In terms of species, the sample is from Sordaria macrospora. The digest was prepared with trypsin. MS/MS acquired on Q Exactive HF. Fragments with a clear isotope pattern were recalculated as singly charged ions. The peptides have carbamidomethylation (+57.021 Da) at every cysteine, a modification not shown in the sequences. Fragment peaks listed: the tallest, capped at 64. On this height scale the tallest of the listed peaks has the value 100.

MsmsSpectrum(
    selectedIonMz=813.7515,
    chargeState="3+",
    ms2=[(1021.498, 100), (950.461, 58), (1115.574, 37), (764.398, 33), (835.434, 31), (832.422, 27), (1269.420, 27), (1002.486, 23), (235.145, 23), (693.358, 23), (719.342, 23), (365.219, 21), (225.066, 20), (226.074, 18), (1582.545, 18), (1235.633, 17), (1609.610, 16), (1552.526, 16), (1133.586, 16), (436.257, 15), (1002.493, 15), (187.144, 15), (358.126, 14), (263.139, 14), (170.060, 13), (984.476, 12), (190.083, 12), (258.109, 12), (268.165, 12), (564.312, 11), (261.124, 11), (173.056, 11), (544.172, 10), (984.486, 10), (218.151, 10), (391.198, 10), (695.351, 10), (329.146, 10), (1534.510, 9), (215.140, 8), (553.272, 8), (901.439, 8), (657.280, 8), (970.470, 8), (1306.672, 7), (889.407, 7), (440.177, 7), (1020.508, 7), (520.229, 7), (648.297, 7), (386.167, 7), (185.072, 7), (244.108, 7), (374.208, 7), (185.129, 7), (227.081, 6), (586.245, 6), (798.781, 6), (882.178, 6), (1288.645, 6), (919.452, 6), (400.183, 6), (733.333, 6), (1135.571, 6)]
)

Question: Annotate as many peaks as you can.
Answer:
y(2) +AK: 218.151
y(3) +F: 365.219
y(4) +A: 436.257
y(5) +Q: 564.312
y(6) +E: 693.358
y(7) +A: 764.398
y(8) +A: 835.434
y(9) +D: 950.461
y(10) +A: 1021.498
y(12) +TI: 1235.633
y(13) +A: 1306.672
b(2) +YV: 263.139
b(3) +Q: 391.198
b(5) +EQ: 648.297
b(6) +A: 719.342
b(7) +L: 832.422
b(8) +S: 919.452
b(9) +T: 1020.508
b(10) +I: 1133.586
b(8)-H2O: 901.439
b(9)-H2O: 1002.486
b(10)-H2O: 1115.574
b(12)-NH3: 1288.645
a(2): 235.145
int AL: 185.129
int TI-CO: 187.144
int TI: 215.140
int QE: 258.109
int EQA: 329.146
int QEQ: 386.167
int AAEQ: 400.183

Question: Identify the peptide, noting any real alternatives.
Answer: YVQEQALSTIATIADAAEQAFAK
Assignment confidence: 0.99
Competing matches: none found

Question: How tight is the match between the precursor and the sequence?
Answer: Theoretical m/z 813.7516; mass error -0.1 ppm.

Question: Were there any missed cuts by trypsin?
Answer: No site was missed.

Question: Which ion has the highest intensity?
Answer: Ion y(10) is the peak at m/z 1021.498: the last 10 residues (ADAAEQAFAK), charge 1+.

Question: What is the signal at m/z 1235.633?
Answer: Ion: y(12). m/z: 1235.633. Corresponds to the last 12 residues (TIADAAEQAFAK), charge 1+.